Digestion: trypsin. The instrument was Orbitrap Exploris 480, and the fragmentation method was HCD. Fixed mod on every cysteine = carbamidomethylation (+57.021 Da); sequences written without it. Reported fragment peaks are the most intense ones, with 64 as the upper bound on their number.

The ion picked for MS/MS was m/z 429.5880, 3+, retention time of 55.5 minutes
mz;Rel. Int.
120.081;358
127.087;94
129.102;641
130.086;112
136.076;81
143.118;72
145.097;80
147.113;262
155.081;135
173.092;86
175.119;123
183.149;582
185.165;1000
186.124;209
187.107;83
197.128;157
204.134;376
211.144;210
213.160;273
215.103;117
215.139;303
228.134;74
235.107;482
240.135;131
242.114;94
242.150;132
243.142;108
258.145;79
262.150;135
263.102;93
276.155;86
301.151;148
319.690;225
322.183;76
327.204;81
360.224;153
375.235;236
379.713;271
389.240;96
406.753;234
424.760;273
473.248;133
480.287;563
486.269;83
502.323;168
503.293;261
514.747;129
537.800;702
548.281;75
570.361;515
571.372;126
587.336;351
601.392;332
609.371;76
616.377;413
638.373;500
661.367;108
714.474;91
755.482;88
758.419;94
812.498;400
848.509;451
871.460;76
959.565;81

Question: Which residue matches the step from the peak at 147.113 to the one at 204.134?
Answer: Delta = 57.021; match: glycine (G) (residue mass 57.021).

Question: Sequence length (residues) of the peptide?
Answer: Residue count: 13.

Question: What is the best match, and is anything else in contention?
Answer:
#1 IVDFGGKPIGVGK, probability 99%

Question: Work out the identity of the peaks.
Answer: 185.165: a2+, 537.800: y11++, 129.102: y1-H2O+, 480.287: y10++, 570.361: y6+, 812.498: y9+, 204.134: y2+, 120.081: imm. F, 587.336: y12++, 213.160: b2+, 147.113: y1+, 406.753: y9++, 186.124: y2-H2O+, 360.224: y4+, 130.086: y1-NH3+, 755.482: y8+, 187.107: y2-NH3+, 327.204: internal IGVG, 959.565: y10+
Looks chimeric with: GSIVIIEK/2 at m/z 429.77, with 258.145: b3+, 276.155: y2+, 389.240: y3+, 502.323: y4+, 601.392: y5+, 714.474: y6+